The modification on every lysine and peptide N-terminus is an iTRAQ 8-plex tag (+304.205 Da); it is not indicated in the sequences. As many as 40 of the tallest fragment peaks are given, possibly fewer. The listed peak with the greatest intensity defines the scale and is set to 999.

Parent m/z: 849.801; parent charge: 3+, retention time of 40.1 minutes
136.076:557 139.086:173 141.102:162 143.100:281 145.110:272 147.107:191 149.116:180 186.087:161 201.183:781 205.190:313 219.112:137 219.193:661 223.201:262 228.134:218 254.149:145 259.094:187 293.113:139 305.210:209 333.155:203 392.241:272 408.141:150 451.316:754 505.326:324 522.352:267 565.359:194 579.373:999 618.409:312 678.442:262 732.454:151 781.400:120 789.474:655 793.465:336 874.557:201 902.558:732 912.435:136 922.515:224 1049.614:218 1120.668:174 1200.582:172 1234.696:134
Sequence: SIINGIFANLDYEDVGAK, high
Modified residues: only the fixed ones | Share of listed intensity explained: 66% | Cleavages seen: 16 of 17 | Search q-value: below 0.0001 | From protein: Hemoglobin beta embryonic-2 (A0A3Q1EXF3) | Neutral mass: 2546.381 Da | Residues the ladder does not order: D11-Y12
Annotated peaks:
- imm(Y), 136.076
- int. AN, 186.087
- int. FA, 219.112
- int. IN, 228.134
- int. YE, 293.113
- whole tag, 305.210
- int. FAN, 333.155
- b1, 392.241
- int. DYE, 408.141
- y1, 451.316
- b2, 505.326
- y2, 522.352
- y3, 579.373
- b3, 618.409
- y4, 678.442
- b4, 732.454
- b5, 789.474
- y5, 793.465
- a6, 874.557
- b6, 902.558
- y6, 922.515
- b7, 1049.614
- b8, 1120.668
- y8, 1200.582
- b9, 1234.696

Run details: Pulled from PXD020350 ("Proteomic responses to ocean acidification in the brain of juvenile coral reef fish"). The sample was obtained from Acanthochromis polyacanthus. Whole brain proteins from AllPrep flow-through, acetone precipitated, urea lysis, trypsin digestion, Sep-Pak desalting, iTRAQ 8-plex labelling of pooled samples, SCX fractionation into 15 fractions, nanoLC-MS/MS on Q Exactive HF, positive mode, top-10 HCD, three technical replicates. Recorded for this sample: material: whole brain; time: juvenile, 5 weeks old; extract: protein, tryptic peptides, SCX fractionated; mixed channels: control and elevated CO2 (short-term, long-term, inter-generational) for sensitive and tolerant parental phenotypes. The digesting enzyme was trypsin. Acquisition instrument: Q Exactive HF.